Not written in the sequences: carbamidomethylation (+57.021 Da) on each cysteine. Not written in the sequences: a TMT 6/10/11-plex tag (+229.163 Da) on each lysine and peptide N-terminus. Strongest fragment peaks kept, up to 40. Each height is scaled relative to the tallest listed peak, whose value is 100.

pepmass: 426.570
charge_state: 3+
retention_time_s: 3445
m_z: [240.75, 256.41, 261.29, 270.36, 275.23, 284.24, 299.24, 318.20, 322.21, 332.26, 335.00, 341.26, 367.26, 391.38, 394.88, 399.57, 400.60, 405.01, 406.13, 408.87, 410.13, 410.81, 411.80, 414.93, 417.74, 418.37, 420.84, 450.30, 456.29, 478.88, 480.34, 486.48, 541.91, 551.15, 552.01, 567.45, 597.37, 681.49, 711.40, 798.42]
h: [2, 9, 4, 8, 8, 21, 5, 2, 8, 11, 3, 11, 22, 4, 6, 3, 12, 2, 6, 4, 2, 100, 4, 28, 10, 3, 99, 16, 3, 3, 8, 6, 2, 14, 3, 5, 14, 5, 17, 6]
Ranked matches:
- HLSNFQFR	secure
Modifications: only the fixed ones
Calculated mass: 1276.6879 Da
Share of listed intensity explained: 57%
Bond coverage: 6 of 7
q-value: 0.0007
From protein: Nuclear cap-binding protein subunit 1 (NCBP1, Q09161)
Protein positions: 420-427
Neutral mass: 1276.688 Da
Peptide ends: one end was not made by the enzyme
Marked peaks:
| m/z | ion |
|---|---|
| 240.75 | b2²⁺ |
| 284.24 | b3²⁺ |
| 299.24 | y4²⁺ |
| 322.21 | y2 |
| 332.26 | b4-H2O²⁺ |
| 341.26 | b4²⁺ |
| 367.26 | b1 |
| 414.93 | b5²⁺ |
| 420.84 | p-H2O³⁺ |
| 450.30 | y3 |
| 456.29 | y7²⁺ |
| 478.88 | b6²⁺ |
| 480.34 | b2 |
| 567.45 | b3 |
| 597.37 | y4 |
| 681.49 | b4 |
| 711.40 | y5 |
| 798.42 | y6 |

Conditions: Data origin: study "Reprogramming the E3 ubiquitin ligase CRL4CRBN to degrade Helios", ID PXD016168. In terms of species, the sample is from Homo sapiens. Sample details: run type: fraction series; strain: Jurkat; material: cells; health: T-cell acute lymphoblastic leukemia cell line; time: 4 hours; tmt channels: vehicle (DMSO) x3, ALV1 1 µM, ALV2 1 µM; fraction: 13. Proteins were subjected to digestion with trypsin. Instrument: Orbitrap Fusion Lumos; fragmentation: CID. Fragment masses are of low resolution, good to about 0.5 m/z.